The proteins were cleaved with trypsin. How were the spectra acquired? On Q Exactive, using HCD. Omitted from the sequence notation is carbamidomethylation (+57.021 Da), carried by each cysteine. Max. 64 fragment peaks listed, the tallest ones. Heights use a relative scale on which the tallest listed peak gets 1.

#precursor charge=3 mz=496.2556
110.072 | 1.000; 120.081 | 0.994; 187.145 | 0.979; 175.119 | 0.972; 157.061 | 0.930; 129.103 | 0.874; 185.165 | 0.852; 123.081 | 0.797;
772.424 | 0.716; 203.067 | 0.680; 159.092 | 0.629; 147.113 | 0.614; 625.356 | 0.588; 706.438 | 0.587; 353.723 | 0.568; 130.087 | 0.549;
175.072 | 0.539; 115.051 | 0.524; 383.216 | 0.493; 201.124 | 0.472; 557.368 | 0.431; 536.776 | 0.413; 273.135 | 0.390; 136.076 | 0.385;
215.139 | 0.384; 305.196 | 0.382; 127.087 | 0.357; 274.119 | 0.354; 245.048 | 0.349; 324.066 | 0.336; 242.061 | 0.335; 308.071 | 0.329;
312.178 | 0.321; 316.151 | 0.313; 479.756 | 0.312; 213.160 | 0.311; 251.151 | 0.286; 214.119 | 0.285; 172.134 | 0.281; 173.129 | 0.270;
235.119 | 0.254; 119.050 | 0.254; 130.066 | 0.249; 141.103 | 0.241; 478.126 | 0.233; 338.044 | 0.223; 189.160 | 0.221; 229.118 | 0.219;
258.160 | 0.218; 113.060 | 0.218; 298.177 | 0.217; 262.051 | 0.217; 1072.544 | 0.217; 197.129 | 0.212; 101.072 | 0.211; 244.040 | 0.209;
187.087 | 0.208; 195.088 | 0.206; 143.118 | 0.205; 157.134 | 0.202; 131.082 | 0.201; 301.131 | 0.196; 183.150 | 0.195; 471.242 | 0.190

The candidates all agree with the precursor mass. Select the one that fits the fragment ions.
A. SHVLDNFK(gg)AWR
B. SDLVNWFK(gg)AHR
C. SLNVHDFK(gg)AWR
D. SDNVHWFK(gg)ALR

B fits best.

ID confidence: 99%
Interpreted peaks:
m/z 110.072: imm(H)
m/z 120.081: imm(F)
m/z 175.119: y1
m/z 772.424: y5
m/z 203.067: b2
m/z 159.092: imm(W)
m/z 625.356: y4
m/z 175.072: a2
m/z 383.216: y3
m/z 536.776: y7 2+
m/z 312.178: y2
m/z 316.151: b3
m/z 479.756: y6 2+
m/z 1072.544: y7
m/z 471.242: y6-NH3 2+